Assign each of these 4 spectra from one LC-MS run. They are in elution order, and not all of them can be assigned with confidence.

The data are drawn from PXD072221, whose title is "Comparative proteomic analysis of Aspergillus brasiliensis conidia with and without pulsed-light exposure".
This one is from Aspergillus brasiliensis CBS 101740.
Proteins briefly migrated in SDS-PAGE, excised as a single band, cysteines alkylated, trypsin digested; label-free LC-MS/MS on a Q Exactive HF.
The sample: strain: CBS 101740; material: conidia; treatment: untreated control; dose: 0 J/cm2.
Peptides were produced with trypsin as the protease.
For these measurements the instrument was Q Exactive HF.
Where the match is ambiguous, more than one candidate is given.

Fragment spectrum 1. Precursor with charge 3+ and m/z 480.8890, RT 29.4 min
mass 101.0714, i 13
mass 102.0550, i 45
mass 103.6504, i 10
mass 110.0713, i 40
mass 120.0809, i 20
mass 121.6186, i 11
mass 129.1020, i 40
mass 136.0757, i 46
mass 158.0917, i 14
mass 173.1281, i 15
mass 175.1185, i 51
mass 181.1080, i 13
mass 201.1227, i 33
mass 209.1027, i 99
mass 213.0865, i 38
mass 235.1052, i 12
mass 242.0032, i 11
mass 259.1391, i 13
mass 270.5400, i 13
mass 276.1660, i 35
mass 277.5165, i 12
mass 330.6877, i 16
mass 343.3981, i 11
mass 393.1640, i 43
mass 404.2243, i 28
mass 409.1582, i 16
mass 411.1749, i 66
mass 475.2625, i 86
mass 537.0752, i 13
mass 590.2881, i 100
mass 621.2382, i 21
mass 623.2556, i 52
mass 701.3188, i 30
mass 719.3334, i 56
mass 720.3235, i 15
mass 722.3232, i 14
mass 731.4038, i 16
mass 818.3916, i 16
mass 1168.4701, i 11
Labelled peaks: {"y1": 175.1185, "y2": 276.1660, "y3": 404.2243, "y4": 475.2625, "y5": 590.2881, "y6": 719.3334, "y7": 818.3916, "b2": 209.1027, "b3": 411.1749, "b5": 623.2556, "b6": 722.3232, "y1-NH3": 158.0917, "y2-NH3": 259.1391, "y6-H2O": 701.3188, "b3-H2O": 393.1640, "a2": 181.1080, "internal-PD": 213.0865, "imm(Q)": 101.0714, "imm(E)": 102.0550, "imm(H)": 110.0713}
Sequence: HAW(ox)PDVEDAQTR [75%]; else anything else [25%]

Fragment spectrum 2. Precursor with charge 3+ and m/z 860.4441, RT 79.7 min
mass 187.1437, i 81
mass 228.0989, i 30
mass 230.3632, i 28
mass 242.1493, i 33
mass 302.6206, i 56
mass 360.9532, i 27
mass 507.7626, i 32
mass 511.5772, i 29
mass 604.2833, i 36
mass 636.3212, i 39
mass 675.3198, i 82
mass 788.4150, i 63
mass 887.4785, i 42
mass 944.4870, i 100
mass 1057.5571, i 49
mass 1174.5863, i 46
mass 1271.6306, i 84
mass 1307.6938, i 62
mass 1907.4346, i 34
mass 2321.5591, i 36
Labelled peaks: {"y4": 604.2833, "y5": 675.3198, "y7": 887.4785, "y10": 1174.5863, "y11": 1271.6306, "y11^2+": 636.3212, "b13": 1307.6938, "internal-AGL": 242.1493}
Sequence: FAGLIHPGILGC(cam)APSAEVLAEWNR with an M+1 precursor [90%]
Cleavages seen: 5 of 23; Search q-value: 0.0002

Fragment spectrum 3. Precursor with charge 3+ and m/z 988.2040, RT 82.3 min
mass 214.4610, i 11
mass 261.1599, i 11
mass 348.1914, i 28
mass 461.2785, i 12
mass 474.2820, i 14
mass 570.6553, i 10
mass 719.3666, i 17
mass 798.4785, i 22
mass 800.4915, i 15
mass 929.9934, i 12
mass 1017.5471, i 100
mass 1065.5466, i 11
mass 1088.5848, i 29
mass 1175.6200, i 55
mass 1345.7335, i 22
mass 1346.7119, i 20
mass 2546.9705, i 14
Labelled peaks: {"y3": 474.2820, "y8": 1017.5471, "y9": 1088.5848, "y10": 1175.6200, "y12": 1345.7335, "b3": 348.1914, "b4": 461.2785, "b6": 719.3666}
Sequence: ALYLEELALSKQQQGLSAPTTLMWLR with an M+2 precursor [75%]; else ALYLEELALSKQ(deam)QQGLSAPTTLMWLR with an M+1 precursor [5%]; else ALYLEELALSKQQQ(deam)GLSAPTTLMWLR with an M+1 precursor [5%]; else anything else [15%]

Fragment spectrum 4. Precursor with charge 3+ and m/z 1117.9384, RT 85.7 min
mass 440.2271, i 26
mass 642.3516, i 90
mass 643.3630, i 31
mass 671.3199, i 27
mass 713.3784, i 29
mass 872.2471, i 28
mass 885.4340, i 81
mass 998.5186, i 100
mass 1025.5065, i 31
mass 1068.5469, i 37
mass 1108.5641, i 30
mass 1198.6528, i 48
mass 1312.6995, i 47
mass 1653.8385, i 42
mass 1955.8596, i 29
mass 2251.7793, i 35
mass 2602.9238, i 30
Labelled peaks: {"y7": 642.3516, "y10": 885.4340, "y11": 998.5186, "b9": 1068.5469, "b12^2+": 671.3199}
Sequence: EHFLSVQNISEGVVIGSQIITVLGDAPAGQAAK with an M+3 precursor [60%]; else anything else [40%]